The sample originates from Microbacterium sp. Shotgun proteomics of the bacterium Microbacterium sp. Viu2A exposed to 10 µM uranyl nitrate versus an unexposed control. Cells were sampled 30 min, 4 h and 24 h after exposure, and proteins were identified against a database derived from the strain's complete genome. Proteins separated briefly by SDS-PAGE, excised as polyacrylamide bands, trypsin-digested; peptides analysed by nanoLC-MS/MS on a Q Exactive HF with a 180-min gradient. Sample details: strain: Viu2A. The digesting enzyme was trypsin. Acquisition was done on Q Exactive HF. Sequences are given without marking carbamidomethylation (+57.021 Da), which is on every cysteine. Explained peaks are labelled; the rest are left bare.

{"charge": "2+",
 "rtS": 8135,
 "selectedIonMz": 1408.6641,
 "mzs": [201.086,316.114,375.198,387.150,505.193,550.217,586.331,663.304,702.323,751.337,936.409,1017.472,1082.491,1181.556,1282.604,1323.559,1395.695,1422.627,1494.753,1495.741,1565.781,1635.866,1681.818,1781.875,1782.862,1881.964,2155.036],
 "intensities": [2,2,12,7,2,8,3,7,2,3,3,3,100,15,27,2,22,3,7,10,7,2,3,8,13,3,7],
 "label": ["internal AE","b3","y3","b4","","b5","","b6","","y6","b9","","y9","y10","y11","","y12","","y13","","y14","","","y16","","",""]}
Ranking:
1. DAEAYLGDTVTDAVITVPAYFNDAER, confident, 99%
Formula: C124H186N30O45; Bonds covered: 14 of 25; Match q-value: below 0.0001